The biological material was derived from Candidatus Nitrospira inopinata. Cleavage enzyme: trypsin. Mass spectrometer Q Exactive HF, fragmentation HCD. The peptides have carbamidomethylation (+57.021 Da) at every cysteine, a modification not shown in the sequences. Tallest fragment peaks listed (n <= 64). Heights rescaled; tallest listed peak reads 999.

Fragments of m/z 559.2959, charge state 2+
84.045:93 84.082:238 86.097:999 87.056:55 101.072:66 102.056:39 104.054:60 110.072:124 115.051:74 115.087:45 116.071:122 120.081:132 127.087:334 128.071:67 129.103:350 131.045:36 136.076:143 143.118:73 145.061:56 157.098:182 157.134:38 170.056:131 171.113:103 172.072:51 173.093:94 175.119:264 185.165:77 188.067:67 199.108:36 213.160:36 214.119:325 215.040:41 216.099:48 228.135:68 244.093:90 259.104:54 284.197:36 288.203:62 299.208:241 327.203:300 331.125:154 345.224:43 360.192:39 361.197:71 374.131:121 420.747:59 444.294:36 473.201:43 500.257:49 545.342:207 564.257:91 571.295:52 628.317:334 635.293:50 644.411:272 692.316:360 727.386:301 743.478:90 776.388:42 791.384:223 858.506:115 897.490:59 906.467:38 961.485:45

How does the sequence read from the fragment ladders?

The precursor has m/z 559.2959 and charge 2+, which gives a neutral mass of 1116.577 Da.

The y series is read from the C-terminus and starts from water plus a proton (19.018):
y1 175.119: +156.101 = R
y ion 564.257: +389.138 = a gap, left open
y ion 635.293: +71.036 = A
y ion 692.316: +57.023 = G
y ion 791.384: +99.068 = V
y ion 961.485: +170.101 = a gap consistent with A + V, or G + L/I
Gap from the last y ion to MH+: 156.10 = a gap consistent with R, or G + V

b ladder as read from the N-terminus, with a proton (1.007) as the base:
b ion 157.098: +156.091 = a gap consistent with R, or G + V
b ion 214.119: +57.021 = G
b ion 327.203: +113.084 = L/I

Combined: [156.091]GLVGA[389.138]R. These steps give only the mass of each gap. Mass does not tell L from I, so L stands for either.

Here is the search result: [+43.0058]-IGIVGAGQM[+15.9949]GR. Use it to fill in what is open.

156.091 = [+43.0058]-I (calculated 156.090)
389.138 = GQM[+15.9949]G (calculated 389.137)
Peptide mass: 1116.571 Da (calculated).

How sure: 0.85
Peak annotations:
84.05 imm Q-NH3
86.10 imm L/I
101.07 imm Q
104.05 imm M
129.10 a1
143.12 int. GI-CO
157.10 b1
171.11 int. GI
175.12 y1
185.17 int. IV-CO
213.16 int. IV
214.12 b2
228.14 int. VGA
299.21 a3
327.20 b3
500.26 y5-CH4SO
564.26 y5
571.30 y6-CH4SO
628.32 y7-CH4SO
635.29 y6
692.32 y7
727.39 y8-CH4SO
791.38 y8
897.49 y10-CH4SO
961.49 y10